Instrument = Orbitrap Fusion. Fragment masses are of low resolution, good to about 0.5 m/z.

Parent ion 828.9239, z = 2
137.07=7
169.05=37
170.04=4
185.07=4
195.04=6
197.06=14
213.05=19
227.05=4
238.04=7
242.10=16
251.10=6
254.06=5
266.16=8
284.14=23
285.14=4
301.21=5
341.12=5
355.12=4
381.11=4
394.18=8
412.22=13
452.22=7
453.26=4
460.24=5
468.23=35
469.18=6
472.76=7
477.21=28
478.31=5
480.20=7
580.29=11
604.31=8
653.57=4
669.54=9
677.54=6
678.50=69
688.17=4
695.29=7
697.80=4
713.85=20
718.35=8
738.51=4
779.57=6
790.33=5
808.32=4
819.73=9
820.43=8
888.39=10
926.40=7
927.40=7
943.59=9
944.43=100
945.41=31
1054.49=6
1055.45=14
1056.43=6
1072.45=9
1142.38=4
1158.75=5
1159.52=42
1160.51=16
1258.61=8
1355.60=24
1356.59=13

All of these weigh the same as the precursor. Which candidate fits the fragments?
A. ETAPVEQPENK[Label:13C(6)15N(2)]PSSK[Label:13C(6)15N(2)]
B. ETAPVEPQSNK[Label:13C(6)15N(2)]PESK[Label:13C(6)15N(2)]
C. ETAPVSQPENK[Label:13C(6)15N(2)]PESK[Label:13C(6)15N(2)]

C
The counts of b and y ions that match are 8 for A, 10 for B and 13 for C.

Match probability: 99%
Annotation:
y8 944.43
y12++ 678.50
y10 1159.52
y4 468.23
y8 13C 945.41
y12 1355.60
b3-H2O 284.14
y13++ 713.85
b2-H2O 213.05
y10 13C 1160.51
y2 242.10
y9-NH3 1055.45
y12 13C 1356.59
y10++ 580.29
prec-H2O++ 819.73
y12-H2O++ 669.54
y9 1072.45
y11 1258.61
y5 604.31
y6 718.35
y8-NH3 927.40
y1-H2O 137.07
y8++ 472.76
b5-H2O 480.20
b7-H2O 695.29
y8-H2O 926.40
y4 13C 469.18
y9-NH3 13C 1056.43
y9-H2O 1054.49
b4-H2O 381.11